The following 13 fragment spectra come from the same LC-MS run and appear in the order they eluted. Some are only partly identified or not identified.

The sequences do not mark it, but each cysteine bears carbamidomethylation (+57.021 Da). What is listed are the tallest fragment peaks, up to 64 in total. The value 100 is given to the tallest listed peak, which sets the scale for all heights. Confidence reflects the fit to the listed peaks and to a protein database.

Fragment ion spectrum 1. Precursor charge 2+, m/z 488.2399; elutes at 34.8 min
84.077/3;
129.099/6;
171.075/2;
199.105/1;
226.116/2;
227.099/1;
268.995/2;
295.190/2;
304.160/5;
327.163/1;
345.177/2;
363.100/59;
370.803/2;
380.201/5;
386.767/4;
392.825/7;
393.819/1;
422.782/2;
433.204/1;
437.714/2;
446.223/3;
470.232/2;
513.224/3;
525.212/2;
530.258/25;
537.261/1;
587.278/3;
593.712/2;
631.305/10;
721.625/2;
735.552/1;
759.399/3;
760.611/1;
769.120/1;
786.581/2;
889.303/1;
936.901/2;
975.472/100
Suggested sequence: TDKTPEER 0.99
Molecular formula: C39H66N12O17; Cleavages seen: 6 of 7; Protein match: FeS assembly ATPase SufC (CPM_0640, A0A1N5TSS3)
Peak assignments: 304.160 is y2, 433.204 is y3, 530.258 is y4, 631.305 is y5, 759.399 is y6, 380.201 is y6 2+, 437.714 is y7 2+, 345.177 is b3, 446.223 is b4, 513.224 is y4-NH3, 327.163 is b3-H2O, 975.472 is precursor

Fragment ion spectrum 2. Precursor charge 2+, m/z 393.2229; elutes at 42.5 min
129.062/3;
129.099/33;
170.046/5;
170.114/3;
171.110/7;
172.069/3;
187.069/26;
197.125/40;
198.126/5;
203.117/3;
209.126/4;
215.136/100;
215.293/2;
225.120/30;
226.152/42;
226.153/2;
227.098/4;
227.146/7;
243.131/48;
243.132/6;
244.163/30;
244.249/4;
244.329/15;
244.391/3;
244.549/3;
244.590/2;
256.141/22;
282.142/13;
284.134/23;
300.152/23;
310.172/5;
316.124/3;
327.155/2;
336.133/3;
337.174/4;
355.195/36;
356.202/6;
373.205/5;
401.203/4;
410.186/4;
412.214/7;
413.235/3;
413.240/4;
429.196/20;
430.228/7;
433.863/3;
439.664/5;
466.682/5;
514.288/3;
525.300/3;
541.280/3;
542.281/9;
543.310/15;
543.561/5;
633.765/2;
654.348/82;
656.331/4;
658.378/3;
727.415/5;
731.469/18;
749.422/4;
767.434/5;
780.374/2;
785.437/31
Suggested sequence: IEIGEPK 0.90
Molecular formula: C35H60N8O12; Cleavages seen: 4 of 6; Protein match: Single-stranded DNA-binding protein (CPM_0454, A0A1N5T734)
Peak assignments: 244.163 is y2, 373.205 is y3, 430.228 is y4, 543.310 is y5, 243.132 is b2, 413.240 is b4, 542.281 is b5, 226.153 is y2-H2O, 355.195 is y3-H2O, 412.214 is y4-H2O, 525.300 is y5-H2O, 654.348 is y6-H2O, 225.120 is b2-H2O, 215.136 is a2, 785.437 is precursor, 171.110 is IG internal, 187.069 is GE internal, 282.142 is EIG-H2O internal, 300.152 is EIG internal, 429.196 is EIGE internal, 356.202 is y3-H2O M+1

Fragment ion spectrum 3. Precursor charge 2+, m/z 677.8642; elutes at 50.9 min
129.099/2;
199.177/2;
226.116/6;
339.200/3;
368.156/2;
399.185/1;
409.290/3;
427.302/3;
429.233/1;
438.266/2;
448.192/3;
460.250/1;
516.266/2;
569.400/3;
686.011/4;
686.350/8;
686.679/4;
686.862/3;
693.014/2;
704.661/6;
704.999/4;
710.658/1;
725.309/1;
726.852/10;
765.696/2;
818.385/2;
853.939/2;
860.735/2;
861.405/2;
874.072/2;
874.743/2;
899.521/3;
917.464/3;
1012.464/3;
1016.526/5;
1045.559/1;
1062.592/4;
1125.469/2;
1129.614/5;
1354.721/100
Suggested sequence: PQIVVDDGGDLVK 0.75
Peak assignments: 818.385 is y8, 917.464 is y9, 1016.526 is y10, 1129.614 is y11, 226.116 is b2, 339.200 is b3, 438.266 is b4, 1354.721 is precursor

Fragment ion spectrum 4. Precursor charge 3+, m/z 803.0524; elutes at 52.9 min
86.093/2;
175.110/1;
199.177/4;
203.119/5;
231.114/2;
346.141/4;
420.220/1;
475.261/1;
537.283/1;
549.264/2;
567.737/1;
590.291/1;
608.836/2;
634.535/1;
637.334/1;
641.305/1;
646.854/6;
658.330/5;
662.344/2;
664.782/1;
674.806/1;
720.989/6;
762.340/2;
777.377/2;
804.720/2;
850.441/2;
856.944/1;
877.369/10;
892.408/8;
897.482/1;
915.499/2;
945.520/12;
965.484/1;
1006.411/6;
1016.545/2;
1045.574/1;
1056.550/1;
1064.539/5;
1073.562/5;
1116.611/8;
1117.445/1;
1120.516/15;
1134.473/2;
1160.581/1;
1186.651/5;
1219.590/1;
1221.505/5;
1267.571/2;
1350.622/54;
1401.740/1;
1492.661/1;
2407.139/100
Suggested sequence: ITSHYLTVTGLSQEN(+0.98)GDDGSVGR 0.90
Molecular formula: C100H159N29O40; Cleavages seen: 10 of 22; Protein match: S-adenosylmethionine synthetase (CPM_0006, A0A1N5RYP3)
Peak assignments: 475.261 is y5, 590.291 is y6, 762.340 is y8, 877.369 is y9, 1006.411 is y10, 1134.473 is y11, 567.737 is y11 2+, 1221.505 is y12, 1492.661 is y15, 915.499 is b8, 1016.545 is b9, 1073.562 is b10, 537.283 is b10 2+, 1186.651 is b11, 637.334 is b12 2+, 1401.740 is b13, 1117.445 is y11-NH3, 897.482 is b8-H2O, 1045.574 is a10, 2407.139 is precursor

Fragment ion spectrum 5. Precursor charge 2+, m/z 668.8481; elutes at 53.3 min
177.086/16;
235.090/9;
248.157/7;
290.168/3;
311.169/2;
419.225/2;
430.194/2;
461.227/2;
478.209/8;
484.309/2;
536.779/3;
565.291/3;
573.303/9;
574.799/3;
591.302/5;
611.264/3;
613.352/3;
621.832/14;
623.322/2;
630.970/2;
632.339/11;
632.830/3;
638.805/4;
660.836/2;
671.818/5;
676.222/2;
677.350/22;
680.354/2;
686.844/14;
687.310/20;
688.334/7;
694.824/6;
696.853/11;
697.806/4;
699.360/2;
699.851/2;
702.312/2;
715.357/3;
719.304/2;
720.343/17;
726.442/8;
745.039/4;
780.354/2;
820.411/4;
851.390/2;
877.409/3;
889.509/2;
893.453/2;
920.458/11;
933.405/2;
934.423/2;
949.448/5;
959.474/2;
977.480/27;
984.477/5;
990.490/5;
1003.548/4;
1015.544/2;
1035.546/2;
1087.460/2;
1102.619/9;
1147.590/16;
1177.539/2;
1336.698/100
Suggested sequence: IKEIEIYNVSE 0.70
Peak assignments: 235.090 is y2, 611.264 is y5, 484.309 is b4, 613.352 is b5, 726.442 is b6, 889.509 is b7, 1003.548 is b8, 1102.619 is b9, 430.194 is y4-H2O, 949.448 is y8-NH3, 1336.698 is precursor

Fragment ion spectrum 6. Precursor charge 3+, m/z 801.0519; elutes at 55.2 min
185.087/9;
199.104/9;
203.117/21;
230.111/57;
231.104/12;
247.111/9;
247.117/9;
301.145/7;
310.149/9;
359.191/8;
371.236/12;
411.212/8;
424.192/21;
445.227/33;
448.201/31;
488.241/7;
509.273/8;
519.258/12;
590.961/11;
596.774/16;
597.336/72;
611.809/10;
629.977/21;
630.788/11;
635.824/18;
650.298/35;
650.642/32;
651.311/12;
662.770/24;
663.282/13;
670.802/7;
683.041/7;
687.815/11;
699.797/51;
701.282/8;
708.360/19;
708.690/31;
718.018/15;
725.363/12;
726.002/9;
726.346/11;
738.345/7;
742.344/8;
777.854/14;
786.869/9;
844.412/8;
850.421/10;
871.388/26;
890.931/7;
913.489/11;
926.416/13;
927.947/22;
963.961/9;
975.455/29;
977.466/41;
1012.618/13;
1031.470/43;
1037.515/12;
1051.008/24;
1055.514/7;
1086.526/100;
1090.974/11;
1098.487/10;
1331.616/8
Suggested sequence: AEAAEITDRPSGHYDGAIVFAPN 0.55
Peak assignments: 230.111 is y2, 301.145 is y3, 871.388 is b17 2+, 927.947 is b18 2+, 977.466 is b19 2+, 1051.008 is b20 2+, 1086.526 is b21 2+, 519.258 is b10-NH3 2+

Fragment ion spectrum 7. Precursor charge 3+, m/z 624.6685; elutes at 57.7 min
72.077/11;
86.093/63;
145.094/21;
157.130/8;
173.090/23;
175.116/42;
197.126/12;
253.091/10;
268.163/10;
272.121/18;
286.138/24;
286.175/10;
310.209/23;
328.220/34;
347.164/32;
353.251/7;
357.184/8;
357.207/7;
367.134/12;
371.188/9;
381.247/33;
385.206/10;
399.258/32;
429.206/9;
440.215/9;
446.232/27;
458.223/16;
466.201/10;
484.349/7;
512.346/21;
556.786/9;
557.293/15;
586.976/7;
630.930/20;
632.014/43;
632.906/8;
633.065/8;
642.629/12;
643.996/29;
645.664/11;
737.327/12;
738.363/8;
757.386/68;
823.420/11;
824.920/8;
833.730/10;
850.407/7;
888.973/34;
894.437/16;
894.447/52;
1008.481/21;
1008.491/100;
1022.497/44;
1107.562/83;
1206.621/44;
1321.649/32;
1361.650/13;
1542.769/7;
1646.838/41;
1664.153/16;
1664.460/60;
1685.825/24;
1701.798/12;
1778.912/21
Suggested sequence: not identified

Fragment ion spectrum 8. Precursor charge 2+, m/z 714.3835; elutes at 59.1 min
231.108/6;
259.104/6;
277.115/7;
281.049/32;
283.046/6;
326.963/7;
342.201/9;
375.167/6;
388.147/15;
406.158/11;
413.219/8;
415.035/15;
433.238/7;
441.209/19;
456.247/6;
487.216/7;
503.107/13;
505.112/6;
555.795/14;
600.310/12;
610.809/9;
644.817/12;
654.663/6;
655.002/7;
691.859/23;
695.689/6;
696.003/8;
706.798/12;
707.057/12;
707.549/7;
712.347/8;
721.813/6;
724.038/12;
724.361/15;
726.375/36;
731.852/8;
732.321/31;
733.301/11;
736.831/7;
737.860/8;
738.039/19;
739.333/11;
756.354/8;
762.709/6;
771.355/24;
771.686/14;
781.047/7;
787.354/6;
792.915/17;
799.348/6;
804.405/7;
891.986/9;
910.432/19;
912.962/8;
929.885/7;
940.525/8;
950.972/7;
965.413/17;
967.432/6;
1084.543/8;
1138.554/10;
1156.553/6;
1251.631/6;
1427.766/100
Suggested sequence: PNYLQIVPAEQR 0.45
Peak assignments: 600.310 is y5, 940.525 is y8, 375.167 is b3, 1427.766 is precursor

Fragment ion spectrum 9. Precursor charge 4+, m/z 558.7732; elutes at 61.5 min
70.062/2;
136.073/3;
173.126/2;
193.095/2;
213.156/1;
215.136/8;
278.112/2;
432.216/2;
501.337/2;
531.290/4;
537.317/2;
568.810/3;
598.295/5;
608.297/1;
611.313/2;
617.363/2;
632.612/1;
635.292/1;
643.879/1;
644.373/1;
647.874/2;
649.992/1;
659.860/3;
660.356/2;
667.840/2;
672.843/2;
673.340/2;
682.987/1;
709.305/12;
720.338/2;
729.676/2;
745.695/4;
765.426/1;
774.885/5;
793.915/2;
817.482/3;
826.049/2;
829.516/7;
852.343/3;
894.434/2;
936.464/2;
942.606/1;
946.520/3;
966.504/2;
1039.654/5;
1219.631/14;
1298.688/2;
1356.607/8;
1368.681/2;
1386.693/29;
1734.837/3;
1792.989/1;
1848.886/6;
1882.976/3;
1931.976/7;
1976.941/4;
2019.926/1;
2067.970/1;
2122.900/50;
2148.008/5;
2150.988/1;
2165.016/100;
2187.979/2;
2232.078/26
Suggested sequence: VLVTGGDGDLMGIGAGHLVAEGR, carrying a calcium ion in place of two protons (+37.947 Da) at an undetermined site 0.40
Peak assignments: 432.216 is y4, 531.290 is y5, 644.373 is y6, 966.504 is y10, 568.810 is y12 2+, 2019.926 is y21, 213.156 is b2, 852.343 is b9, 936.464 is b20 2+, 2232.078 is precursor

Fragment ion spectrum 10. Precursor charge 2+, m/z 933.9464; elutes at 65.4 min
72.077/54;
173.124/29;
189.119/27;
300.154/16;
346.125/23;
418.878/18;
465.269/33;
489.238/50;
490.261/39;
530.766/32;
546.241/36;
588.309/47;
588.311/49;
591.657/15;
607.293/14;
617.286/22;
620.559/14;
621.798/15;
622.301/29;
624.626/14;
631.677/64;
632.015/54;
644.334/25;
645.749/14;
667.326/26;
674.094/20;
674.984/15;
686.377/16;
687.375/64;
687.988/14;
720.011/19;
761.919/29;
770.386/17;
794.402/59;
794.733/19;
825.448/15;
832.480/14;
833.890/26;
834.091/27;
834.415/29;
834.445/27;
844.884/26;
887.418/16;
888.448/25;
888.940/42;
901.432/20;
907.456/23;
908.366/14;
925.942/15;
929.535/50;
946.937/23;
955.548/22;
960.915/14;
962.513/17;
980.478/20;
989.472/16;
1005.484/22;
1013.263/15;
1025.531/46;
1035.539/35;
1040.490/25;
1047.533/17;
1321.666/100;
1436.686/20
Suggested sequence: SLTEDPENFFVVEANR 0.90
Molecular formula: C82H123N21O29; Cleavages seen: 7 of 15; Protein match: Ornithine cyclodeaminase (CPM_1863, A0A1N5WP67)
Peak assignments: 489.238 is y4, 588.309 is y5, 687.375 is y6, 834.445 is y7, 1321.666 is y11, 1436.686 is y12, 833.890 is y14 2+, 546.241 is b5, 300.154 is VEA internal, 346.125 is TED internal

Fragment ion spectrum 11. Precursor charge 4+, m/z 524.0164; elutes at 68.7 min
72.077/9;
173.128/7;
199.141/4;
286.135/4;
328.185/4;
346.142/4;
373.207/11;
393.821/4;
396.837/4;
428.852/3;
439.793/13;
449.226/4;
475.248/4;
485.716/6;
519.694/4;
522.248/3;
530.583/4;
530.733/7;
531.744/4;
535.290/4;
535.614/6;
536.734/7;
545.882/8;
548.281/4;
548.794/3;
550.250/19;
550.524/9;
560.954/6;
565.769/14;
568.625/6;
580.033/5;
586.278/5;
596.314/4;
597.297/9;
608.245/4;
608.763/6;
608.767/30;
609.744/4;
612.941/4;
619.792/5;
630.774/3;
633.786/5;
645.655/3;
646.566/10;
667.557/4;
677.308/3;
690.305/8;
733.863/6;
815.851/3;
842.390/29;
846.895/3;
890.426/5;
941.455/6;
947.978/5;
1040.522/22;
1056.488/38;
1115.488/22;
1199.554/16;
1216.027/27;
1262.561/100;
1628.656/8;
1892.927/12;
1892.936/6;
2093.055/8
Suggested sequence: TVISPEPFLSINEVGVPEK, carrying a calcium ion in place of two protons (+37.947 Da) at an undetermined site 0.35
Peak assignments: 373.207 is y3, 733.863 is y13 2+, 890.426 is y16 2+, 1892.936 is y17, 173.128 is a2, 2093.055 is precursor

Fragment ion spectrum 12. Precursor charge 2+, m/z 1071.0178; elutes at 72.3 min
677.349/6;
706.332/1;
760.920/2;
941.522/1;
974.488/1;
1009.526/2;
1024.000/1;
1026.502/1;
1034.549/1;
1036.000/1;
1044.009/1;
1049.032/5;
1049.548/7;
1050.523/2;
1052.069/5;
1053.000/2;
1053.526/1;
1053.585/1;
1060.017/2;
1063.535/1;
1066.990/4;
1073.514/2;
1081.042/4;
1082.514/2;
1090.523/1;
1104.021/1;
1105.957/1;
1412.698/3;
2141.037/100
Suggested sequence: TLDIN(+0.98)GNPDYLISVTDFDK 0.45
Peak assignments: 1412.698 is y12, 706.332 is y6-H2O, 2141.037 is precursor

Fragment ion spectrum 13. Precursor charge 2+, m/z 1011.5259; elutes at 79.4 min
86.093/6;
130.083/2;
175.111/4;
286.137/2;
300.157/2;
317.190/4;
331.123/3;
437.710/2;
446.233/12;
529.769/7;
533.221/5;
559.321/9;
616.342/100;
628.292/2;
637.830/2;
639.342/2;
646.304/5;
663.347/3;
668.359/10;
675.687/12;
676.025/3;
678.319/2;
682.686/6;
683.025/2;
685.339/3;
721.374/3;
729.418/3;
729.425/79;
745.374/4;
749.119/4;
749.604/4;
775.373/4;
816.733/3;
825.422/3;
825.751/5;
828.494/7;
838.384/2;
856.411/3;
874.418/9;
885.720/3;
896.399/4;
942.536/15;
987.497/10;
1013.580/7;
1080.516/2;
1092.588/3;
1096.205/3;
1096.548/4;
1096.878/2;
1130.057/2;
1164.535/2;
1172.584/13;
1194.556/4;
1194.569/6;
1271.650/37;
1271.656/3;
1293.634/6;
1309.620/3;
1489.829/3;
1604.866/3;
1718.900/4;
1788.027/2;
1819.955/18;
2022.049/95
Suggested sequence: TTTNDIVEIANVLGIEAAR with a sodium ion in place of a proton (+21.982 Da) (unlocalised) 0.90
Protein match: DNA-directed RNA polymerase subunit Rpo1C (rpo1C, A0A1R4A8L7)
Peak assignments: 317.190 is y3, 446.233 is y4, 559.321 is y5, 616.342 is y6, 729.425 is y7, 828.494 is y8, 942.536 is y9, 1013.580 is y10, 639.342 is y12 2+, 1489.829 is y14, 1604.866 is y15, 1718.900 is y16, 1819.955 is y17, 533.221 is b5, 646.304 is b6, 745.374 is b7, 896.399 is b8, 1080.516 is b10, 1194.556 is b11, 1293.634 is b12, 286.137 is b3-H2O, 628.292 is b6-H2O, 175.111 is a2, 2022.049 is precursor, 300.157 is GIE internal, 331.123 is TND internal

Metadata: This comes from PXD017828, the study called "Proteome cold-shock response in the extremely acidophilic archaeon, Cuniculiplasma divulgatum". The sample is from Cuniculiplasma divulgatum. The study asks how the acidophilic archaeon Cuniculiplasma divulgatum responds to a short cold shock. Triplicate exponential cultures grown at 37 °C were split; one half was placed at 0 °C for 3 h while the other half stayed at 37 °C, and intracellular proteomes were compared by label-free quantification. Sample details: strain: S5 (JCM 30642T); material: cells; medium: modified DSMZ medium 88. The proteins were cleaved with trypsin.